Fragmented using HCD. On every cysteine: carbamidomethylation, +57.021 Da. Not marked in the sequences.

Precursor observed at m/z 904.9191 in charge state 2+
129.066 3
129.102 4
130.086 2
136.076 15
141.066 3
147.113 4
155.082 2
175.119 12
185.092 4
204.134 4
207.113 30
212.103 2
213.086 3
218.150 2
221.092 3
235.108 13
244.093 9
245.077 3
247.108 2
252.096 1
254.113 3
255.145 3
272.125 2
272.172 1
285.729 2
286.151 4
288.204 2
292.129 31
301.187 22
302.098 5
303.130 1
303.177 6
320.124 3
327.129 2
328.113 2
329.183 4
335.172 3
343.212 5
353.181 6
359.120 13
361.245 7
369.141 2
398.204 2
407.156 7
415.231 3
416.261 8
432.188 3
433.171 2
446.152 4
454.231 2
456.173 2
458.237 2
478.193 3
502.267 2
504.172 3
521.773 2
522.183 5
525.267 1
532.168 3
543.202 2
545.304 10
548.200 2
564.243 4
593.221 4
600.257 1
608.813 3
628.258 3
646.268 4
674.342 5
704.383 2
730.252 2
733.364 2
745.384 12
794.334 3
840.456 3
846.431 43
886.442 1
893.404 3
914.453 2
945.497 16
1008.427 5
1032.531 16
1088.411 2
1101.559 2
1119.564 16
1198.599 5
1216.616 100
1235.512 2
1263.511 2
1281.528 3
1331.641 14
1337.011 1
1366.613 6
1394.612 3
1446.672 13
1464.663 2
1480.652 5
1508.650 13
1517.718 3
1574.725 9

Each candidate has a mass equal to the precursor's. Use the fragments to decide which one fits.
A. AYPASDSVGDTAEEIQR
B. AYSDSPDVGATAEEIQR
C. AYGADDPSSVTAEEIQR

Candidate C, AYGADDPSSVTAEEIQR.

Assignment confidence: 0.99
Marked peaks:
ion	m/z
y1 +R	175.119
y2 +Q	303.177
y3 +I	416.261
y4 +E	545.304
y5 +E	674.342
y6 +A	745.384
y7 +T	846.431
y8 +V	945.497
y9 +S	1032.531
y10 +S	1119.564
y11 +P	1216.616
y11 2+	608.813
y12 +D	1331.641
y13 +D	1446.672
y14 +A	1517.718
y15 +G	1574.725
b2 +AY	235.108
b3 +G	292.129
b5 +AD	478.193
b6 +D	593.221
y2-NH3	286.151
y10-H2O	1101.559
y11-H2O	1198.599
a2	207.113
int(GA)	129.066
int(PS)	185.092
int(DP)	213.086
int(YG)	221.092
int(GAD)	244.093
int(PSS-H2O)	254.113
int(PSS)	272.125
int(ADD)	302.098
int(DDP)	328.113
int(GADD)	359.120
int(YGAD)	407.156
Y immonium	136.076